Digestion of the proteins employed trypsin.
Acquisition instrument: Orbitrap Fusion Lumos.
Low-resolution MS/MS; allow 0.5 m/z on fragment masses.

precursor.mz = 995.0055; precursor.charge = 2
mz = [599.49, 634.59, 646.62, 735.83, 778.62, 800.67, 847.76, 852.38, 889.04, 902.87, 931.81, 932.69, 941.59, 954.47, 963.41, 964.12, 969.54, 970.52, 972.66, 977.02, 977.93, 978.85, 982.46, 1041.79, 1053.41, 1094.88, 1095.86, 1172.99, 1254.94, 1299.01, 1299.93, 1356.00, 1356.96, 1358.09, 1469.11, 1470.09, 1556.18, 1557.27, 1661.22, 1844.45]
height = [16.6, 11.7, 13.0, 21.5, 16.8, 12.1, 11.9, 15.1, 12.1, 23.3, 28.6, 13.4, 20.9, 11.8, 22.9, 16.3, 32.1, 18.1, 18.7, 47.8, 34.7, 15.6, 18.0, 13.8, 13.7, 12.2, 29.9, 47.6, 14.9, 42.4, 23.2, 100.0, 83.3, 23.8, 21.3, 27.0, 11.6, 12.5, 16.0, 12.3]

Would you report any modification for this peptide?
Yes, it bears oxidation on M9.

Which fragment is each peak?
646.62 y6 | 931.81 y9 | 1094.88 y10 | 1299.01 y12 | 1356.00 y13 | 1469.11 y14 | 1556.18 y15 | 778.62 y15^2 | 852.38 y16^2 | 902.87 y17^2 | 634.59 b6 | 1041.79 b10-NH3 | 932.69 y9 13C | 1299.93 y12 13C | 1356.96 y13 13C | 1557.27 y15 13C

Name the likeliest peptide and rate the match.
ANTFSIGGM[+15.9949]YGLDALTTIK
Chance of being right: 0.99